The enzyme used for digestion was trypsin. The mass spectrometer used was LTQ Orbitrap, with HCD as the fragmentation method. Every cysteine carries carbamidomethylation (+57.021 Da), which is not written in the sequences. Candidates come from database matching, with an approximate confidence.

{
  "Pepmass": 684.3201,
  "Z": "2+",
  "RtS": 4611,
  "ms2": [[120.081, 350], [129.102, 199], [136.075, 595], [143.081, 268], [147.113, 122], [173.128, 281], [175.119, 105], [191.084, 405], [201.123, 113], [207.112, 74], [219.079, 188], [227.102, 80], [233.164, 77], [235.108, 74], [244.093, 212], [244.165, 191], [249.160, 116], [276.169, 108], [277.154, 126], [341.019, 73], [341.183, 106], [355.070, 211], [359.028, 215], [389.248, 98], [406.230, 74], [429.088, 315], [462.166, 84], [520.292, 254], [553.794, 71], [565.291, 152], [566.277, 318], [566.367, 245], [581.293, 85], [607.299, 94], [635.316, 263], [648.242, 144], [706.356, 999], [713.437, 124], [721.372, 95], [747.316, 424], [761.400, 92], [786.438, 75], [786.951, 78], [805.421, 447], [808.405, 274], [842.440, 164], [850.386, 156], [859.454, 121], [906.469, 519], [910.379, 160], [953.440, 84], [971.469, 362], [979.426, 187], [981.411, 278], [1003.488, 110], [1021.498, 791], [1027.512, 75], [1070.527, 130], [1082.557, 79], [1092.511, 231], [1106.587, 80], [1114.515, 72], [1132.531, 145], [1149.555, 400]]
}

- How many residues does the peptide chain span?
  The peptide has 12 residues.

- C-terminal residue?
  That is arginine (R).

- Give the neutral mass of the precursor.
  1366.626 Da; that is (m/z − 1.00728) times 2.

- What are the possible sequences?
  SMQDTVADMLTR
Estimated probability: 0.99

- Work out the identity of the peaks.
  175.119 (y1), 191.084 (a2), 219.079 (b2), 276.169 (y2), 389.248 (y3), 462.166 (b4), 520.292 (y4), 566.277 (y10-18^2), 635.316 (y5), 706.356 (y6), 805.421 (y7), 906.469 (y8), 1003.488 (y9-18), 1021.498 (y9), 1132.531 (y10-17), 1149.555 (y10)

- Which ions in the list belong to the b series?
  b2 and b4.

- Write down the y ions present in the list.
  y1, y2, y3, y4, y5, y6, y7, y8, y9 and y10.

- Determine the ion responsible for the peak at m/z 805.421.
  That's y7 at m/z 805.421, in other words the last 7 residues (VADMLTR), charge 1+.